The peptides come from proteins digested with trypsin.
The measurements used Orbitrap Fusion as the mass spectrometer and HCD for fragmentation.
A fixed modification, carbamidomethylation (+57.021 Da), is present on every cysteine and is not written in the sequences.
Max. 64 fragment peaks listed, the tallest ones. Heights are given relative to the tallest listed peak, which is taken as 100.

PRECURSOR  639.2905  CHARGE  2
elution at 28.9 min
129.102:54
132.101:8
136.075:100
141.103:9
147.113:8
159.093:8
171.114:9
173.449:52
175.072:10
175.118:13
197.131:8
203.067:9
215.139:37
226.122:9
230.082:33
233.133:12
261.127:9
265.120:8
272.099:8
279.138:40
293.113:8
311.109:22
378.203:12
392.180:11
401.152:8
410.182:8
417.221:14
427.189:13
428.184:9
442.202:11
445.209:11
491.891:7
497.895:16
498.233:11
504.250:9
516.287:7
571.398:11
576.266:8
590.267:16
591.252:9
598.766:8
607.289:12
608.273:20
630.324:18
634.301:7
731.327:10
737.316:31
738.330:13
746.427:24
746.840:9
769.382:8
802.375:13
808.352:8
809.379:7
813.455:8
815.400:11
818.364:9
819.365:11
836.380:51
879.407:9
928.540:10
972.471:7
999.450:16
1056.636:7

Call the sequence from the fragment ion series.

At charge 2+, a precursor m/z of 639.2905 gives a neutral mass of 1276.566 Da.

From the C-terminus, the y series, with water plus one proton (19.018) as its origin:
y1 132.101: +113.083 = L/I
y2 279.138: +147.037 = M(+15.99)
y3 442.202: +163.064 = Y
Spacing between the final y ion and MH+: 835.37 = a gap, not read here

b series, N-terminal end first, starting from the mass of a proton (1.007):
b2 203.067: +202.060 = perhaps A + M, or D + S (order unknown)
b4 445.209: +242.142 = perhaps E + L/I, or K + N (order unknown)
b5 608.273: +163.064 = Y
b6 737.316: +129.043 = E
b7 836.380: +99.064 = V
b8 999.450: +163.070 = Y
MH+ - H2O - last b ion: 260.11 = perhaps L/I + M(+15.99), or P + Y (order unknown)

What the steps support is (202.060 Da)(242.142 Da)YEVYM[+15.9949]L; they leave the rest open. I and L are not distinguished.

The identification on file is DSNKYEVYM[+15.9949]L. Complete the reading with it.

Gap 202.060 -> DS (202.059)
Gap 242.142 -> NK (242.138)
The peptide's calculated mass is 1276.565 Da.

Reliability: confident
Annotation:
- y1, 132.101
- immonium Y, 136.075
- a2, 175.072
- b2, 203.067
- y2-CH4SO, 215.139
- y2-H2O, 261.127
- y2, 279.138
- y3-CH4SO, 378.203
- int YEV, 392.180
- b7-NH3^2, 410.182
- b4-H2O, 427.189
- b4-NH3, 428.184
- y3, 442.202
- b4, 445.209
- b5-H2O, 590.267
- b5-NH3, 591.252
- precursor-CH4SO^2, 607.289
- b5, 608.273
- b6, 737.316
- y6-CH4SO, 769.382
- b7-H2O, 818.364
- b7-NH3, 819.365
- b7, 836.380
- b8, 999.450